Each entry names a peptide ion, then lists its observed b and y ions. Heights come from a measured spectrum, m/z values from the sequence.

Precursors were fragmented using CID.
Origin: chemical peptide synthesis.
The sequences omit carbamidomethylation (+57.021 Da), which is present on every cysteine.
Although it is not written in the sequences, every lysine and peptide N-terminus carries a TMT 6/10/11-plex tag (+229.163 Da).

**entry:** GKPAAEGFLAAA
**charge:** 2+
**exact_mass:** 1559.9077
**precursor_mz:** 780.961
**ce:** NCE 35
ProductMz intensity assignment
492.282 0.010 y5
506.813 0.080 b6^2
535.324 0.070 b7^2
608.858 0.390 b8^2
644.450 0.050 b2
665.400 0.440 b9^2
678.346 0.030 y7
700.919 1.000 b10^2
736.437 0.460 b11^2
749.383 0.030 y8
812.539 0.010 b4
883.577 0.020 b5
917.473 0.020 y10
1012.619 0.020 b6
1216.709 0.020 b8

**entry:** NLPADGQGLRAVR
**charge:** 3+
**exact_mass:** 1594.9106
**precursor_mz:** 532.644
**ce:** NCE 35
ProductMz intensity assignment
175.119 0.030 y1
344.213 0.040 b1
345.224 0.030 y3
428.759 1.000 y8^2
457.297 0.130 b2
570.318 0.050 y11^2
625.387 0.030 b4
626.860 0.060 y12^2
661.873 0.030 b11^2
711.407 0.100 b12^2
740.414 0.290 b5
797.435 0.010 b6
856.511 0.010 y8

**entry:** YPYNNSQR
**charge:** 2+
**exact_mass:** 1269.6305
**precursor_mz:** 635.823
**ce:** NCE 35
ProductMz intensity assignment
303.178 0.010 y2
390.210 0.020 y3
391.183 0.010 y6^2
393.234 0.570 b1
439.709 0.010 y7^2
490.286 0.010 b2
504.252 0.020 y4
618.295 0.150 y5
653.350 0.080 b3
767.393 0.080 b4
781.359 0.020 y6
878.411 1.000 y7
881.435 0.080 b5
968.468 0.070 b6
1096.526 0.090 b7